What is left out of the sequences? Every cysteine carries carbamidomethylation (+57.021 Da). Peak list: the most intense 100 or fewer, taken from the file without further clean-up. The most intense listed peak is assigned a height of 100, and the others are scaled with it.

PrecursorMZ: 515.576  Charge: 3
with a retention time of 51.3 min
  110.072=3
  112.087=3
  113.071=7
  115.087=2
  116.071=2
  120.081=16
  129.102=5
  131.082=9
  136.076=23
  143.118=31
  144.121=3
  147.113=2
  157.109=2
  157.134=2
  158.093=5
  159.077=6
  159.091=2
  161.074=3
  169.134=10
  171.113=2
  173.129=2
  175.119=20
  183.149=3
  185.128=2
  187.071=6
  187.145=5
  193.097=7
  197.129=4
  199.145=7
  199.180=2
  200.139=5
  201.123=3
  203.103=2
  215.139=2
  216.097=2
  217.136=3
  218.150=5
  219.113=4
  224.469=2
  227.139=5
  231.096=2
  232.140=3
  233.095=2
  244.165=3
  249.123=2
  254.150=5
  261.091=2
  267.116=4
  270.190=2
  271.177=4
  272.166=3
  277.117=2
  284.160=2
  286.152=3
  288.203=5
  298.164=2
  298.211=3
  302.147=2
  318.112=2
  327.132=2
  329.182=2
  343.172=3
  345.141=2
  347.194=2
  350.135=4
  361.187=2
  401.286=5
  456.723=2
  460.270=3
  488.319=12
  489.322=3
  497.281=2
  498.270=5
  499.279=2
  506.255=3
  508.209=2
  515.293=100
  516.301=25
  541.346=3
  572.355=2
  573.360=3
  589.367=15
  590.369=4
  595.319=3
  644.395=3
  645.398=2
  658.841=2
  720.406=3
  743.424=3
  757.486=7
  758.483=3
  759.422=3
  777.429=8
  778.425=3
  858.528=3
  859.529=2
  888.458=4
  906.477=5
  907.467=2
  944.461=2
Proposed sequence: SAGEYMEGMTSIIR
Assignment confidence: 0.99
Modified residues: none; Molecular formula: C64H105N17O23S2; Monoisotopic mass: 1543.7011 Da; Explained intensity: 29%; Bond coverage: 12 of 13; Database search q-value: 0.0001; Measured neutral mass: 1543.706 Da; Order not shown by the fragments: S1-A2
Peak identities: [(136.076, "Imm-Y"), (175.119, "y1"), (589.367, "y5"), (488.319, "y4"), (131.082, "a2"), (777.429, "y7"), (159.077, "b2"), (401.286, "y3"), (288.203, "y2"), (158.093, "y1-NH3"), (906.477, "y8"), (350.135, "int GEY"), (590.369, "y5 iso1"), (888.458, "y8-H2O"), (271.177, "y2-NH3"), (778.425, "y7 iso1"), (112.087, "Imm-R-NH3"), (489.322, "y4 iso1"), (720.406, "y6"), (759.422, "y7-H2O"), (216.097, "b3"), (157.109, "y1-H2O"), (318.112, "int MEG"), (327.132, "b4-H2O"), (508.209, "b5"), (270.190, "y2-H2O"), (345.141, "b4")]

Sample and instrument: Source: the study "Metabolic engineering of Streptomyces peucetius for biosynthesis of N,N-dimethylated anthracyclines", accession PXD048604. The sample is from Streptomyces peucetius subsp. caesius. The proteins were cleaved with trypsin. The instrument was Q Exactive HF, and the fragmentation method was HCD.